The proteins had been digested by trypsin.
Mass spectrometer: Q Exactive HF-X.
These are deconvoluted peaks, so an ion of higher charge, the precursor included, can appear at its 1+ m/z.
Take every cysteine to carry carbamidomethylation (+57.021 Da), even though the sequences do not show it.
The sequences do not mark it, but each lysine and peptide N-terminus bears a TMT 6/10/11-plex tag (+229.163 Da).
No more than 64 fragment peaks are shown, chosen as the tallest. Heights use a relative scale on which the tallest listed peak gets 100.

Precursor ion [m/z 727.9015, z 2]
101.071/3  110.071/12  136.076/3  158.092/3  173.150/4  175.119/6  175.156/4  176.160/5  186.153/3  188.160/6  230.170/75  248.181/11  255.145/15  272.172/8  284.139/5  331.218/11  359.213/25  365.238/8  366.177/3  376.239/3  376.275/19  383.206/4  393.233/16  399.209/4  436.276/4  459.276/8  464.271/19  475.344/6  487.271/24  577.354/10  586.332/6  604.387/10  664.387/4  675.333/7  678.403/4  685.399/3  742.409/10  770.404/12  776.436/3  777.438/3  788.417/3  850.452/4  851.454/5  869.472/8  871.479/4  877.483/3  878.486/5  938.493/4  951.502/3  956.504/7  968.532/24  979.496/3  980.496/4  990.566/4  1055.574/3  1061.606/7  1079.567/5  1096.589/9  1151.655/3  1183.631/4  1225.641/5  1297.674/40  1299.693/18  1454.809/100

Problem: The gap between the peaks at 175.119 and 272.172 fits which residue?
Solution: A gap of 97.053 fits proline (P), residue mass 97.053.

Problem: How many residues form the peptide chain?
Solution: Number of residues: 10.

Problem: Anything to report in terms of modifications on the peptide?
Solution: No modifications to list.

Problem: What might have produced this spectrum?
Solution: EQPWVSVQPR
Certainty: 99%

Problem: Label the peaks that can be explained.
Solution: 175.119 is y(1), 272.172 is y(2), 586.332 is y(5), 685.399 is y(6), 871.479 is y(7), 968.532 is y(8), 1096.589 is y(9), 359.213 is b(1), 487.271 is b(2), 770.404 is b(4), 869.472 is b(5), 956.504 is b(6), 1055.574 is b(7), 1183.631 is b(8), 158.092 is y(1)-17, 255.145 is y(2)-17, 383.206 is y(3)-17, 951.502 is y(8)-17, 1079.567 is y(9)-17, 851.454 is b(5)-18, 938.493 is b(6)-18, 331.218 is a(1), 459.276 is a(2), 742.409 is a(4), 101.071 is Imm-Q, 230.170 is whole tag